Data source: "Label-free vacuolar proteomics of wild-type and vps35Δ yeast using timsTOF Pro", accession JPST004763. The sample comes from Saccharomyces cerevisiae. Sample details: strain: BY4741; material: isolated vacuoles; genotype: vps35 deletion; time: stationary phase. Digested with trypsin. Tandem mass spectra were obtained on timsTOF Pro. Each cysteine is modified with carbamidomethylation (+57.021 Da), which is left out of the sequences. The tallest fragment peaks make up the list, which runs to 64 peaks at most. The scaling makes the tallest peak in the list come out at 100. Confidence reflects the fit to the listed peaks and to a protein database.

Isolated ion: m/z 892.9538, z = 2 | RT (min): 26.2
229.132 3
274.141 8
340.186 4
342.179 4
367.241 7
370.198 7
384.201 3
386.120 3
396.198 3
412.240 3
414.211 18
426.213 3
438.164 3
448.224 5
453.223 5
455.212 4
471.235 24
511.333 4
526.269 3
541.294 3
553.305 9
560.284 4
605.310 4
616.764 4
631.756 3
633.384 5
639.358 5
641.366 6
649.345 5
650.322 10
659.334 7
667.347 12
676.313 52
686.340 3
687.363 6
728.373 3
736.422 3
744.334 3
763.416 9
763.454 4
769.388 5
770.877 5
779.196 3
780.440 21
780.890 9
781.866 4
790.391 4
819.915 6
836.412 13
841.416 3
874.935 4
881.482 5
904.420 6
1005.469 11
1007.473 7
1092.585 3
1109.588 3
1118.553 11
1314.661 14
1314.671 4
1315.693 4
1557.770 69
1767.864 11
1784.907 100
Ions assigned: 448.224 = y3 +WDK | 676.313 = y5 +PM | 904.420 = y7 +DL | 1005.469 = y8 +T | 1118.553 = y9 +L | 1314.671 = y11 +PV | 686.340 = y12 2+ +G | 1557.770 = y13 +W | 836.412 = y14 2+ +N | 414.211 = b3 +INW | 471.235 = b4 +G | 667.347 = b6 +PV | 780.440 = b7 +L | 881.482 = b8 +T | 1109.588 = b10 +DL | 770.877 = y13-NH3 2+ | 396.198 = b3-H2O | 453.223 = b4-H2O | 649.345 = b6-H2O | 650.322 = b6-NH3 | 763.416 = b7-NH3 | 1092.585 = b10-NH3 | 639.358 = a6 | 1784.907 = p
Plausible peptides:
#1 INWGPVLTDLPMWDK, firm, 99%
Molecular formula: C84H125N19O22S
Theoretical neutral mass: 1783.8967 Da
Error: -2.1 ppm
Intensity explained: 67%
Bond coverage: 9 of 14
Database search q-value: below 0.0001
From protein: Acyl-CoA desaturase 1 (OLE1, P21147)
Protein positions: 400-414
Organism: Saccharomyces cerevisiae
Stretches of unproven order: P5-V6, D9-L10, P11-M12, W13-K15